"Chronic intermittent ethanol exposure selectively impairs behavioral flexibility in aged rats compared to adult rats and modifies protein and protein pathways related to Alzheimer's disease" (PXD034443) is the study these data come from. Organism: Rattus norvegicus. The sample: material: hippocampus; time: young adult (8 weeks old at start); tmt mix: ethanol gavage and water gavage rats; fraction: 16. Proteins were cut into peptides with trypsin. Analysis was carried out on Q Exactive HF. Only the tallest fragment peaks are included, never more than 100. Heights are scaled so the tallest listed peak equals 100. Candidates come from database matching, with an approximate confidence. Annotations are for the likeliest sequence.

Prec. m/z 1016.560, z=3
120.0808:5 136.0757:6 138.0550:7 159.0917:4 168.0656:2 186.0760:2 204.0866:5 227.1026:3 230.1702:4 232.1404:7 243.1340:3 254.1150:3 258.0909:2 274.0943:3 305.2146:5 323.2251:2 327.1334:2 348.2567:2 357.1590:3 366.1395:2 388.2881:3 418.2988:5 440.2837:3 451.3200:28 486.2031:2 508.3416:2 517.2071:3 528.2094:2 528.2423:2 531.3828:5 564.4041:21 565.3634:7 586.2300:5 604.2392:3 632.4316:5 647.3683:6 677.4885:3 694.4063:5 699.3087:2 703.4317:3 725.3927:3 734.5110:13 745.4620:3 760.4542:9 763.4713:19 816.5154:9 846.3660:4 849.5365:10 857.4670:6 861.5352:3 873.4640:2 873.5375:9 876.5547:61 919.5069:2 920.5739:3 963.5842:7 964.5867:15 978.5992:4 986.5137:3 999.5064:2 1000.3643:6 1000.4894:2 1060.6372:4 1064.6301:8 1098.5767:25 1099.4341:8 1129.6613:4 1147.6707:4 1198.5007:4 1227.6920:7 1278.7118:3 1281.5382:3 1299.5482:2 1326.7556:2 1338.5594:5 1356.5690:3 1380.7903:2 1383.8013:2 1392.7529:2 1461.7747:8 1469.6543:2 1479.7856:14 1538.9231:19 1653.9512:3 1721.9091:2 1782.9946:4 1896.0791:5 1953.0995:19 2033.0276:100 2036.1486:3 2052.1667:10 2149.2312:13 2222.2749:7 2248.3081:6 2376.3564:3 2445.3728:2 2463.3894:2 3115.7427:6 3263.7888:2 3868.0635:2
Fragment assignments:
y1: 451.3200
y2: 564.4041
y3: 677.4885
y4: 734.5110
y5: 849.5365
y6: 920.5739
y8: 1064.6301
y9: 1227.6920
y10: 1326.7556
b1: 418.2988
b2: 531.3828
b3: 632.4316
b4: 763.4713
b5: 876.5547
b7: 1060.6372
b8: 1147.6707
b9: 1278.7118
b10: 1392.7529
b11: 1479.7856
b13: 1721.9091
b4-H2O: 745.4620
b8-H2O: 1129.6613
b11-H2O: 1461.7747
internal PSSMN: 517.2071
internal PSSMNS: 604.2392
immonium Y: 136.0757
cleaved tag: 305.2146
Call: (+304.21)-IITMLPSSMNSIEVYSGAN(+0.98)GILK(+304.21) (almost certain, 99%)
Elemental formula: C123[13C]14H229N27[15N]4O41S2 | Calculated mass: 3046.6580 Da | Explained intensity: 35% | Bond coverage: 19 of 22 | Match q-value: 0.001 | Protein's organism: Rattus norvegicus